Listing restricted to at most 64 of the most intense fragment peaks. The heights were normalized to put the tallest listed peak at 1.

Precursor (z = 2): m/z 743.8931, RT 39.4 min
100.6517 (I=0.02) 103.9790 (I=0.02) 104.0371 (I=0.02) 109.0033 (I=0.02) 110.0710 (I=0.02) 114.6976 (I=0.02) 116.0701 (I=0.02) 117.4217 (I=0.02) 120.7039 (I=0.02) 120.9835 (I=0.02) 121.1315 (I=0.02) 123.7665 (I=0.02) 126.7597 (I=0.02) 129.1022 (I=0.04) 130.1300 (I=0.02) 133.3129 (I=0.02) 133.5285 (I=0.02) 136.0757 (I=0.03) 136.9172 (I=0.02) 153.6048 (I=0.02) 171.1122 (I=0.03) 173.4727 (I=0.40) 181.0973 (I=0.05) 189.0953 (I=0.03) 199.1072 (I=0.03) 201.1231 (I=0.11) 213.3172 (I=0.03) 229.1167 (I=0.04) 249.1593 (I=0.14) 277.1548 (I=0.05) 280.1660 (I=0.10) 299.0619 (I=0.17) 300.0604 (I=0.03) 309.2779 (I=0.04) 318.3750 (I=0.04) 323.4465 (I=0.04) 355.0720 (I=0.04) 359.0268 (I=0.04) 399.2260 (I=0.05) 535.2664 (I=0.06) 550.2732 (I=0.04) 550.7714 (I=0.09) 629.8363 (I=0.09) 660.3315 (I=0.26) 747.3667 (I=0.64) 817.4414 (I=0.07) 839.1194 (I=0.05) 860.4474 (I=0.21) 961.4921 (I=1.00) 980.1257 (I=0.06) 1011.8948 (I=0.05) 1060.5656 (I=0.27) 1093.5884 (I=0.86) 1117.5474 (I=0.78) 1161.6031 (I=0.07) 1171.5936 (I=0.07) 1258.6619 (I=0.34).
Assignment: VEPTVTISPSRTEA (0.99)
Mods: none | Elemental formula: C63H107N17O24 | Precursor mass error: +2.8 ppm | Matched intensity: 46% | Bond coverage: 7 of 13 | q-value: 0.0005 | Neutral mass: 1485.772 Da
Matched peaks: 171.1122 internal PT-CO | 181.0973 internal PT-H2O | 199.1072 internal PT | 201.1231 a2 | 229.1167 b2 | 399.2260 internal PTVT | 629.8363 y12^2 | 660.3315 y6 | 747.3667 y7 | 860.4474 y8 | 961.4921 y9 | 1060.5656 y10 | 1161.6031 y11 | 1258.6619 y12

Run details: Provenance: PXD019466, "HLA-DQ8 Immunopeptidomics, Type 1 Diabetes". The origin of the sample is Homo sapiens. Sample conditions: material: B lymphoblastoid cells (EBV-transformed), HLA-DQ8 immunopurified peptides; extract: anti-HLA-DQ immunoaffinity, acid elution. Was there a digestion step? No, the peptides were measured without protease treatment. What were the spectra measured on? Orbitrap Fusion.